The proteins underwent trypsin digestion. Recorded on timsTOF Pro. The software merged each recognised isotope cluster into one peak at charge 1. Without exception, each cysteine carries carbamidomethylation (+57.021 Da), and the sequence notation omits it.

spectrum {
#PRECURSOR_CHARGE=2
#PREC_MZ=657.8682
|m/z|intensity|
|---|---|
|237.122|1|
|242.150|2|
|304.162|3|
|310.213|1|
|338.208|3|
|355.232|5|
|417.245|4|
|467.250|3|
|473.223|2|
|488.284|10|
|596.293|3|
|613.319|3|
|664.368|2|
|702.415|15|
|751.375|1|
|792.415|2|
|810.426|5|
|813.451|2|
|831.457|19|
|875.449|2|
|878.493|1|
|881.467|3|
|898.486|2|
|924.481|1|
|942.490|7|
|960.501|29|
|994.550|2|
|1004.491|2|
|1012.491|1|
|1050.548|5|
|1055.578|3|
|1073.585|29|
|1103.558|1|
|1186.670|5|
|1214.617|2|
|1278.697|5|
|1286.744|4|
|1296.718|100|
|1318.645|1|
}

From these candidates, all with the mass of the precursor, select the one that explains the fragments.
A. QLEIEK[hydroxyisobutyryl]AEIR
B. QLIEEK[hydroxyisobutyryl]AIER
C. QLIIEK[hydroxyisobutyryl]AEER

Choice B, QLIEEK[hydroxyisobutyryl]AIER. In terms of matched b and y ions, the counts are 9 for A, 12 for B and 6 for C.

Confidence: 0.90
What each peak is:
m/z 242.150: b2
m/z 304.162: y2
m/z 338.208: b3-NH3
m/z 355.232: b3
m/z 417.245: y3
m/z 467.250: b4-NH3
m/z 473.223: internal-EEK[hydroxyisobutyryl]
m/z 488.284: y4
m/z 596.293: b5-NH3
m/z 613.319: b5
m/z 702.415: y5
m/z 810.426: b6-NH3
m/z 813.451: y6-H2O
m/z 831.457: y6
m/z 881.467: b7-NH3
m/z 898.486: b7
m/z 942.490: y7-H2O
m/z 960.501: y7
m/z 994.550: b8-NH3
m/z 1055.578: y8-H2O
m/z 1073.585: y8
m/z 1186.670: y9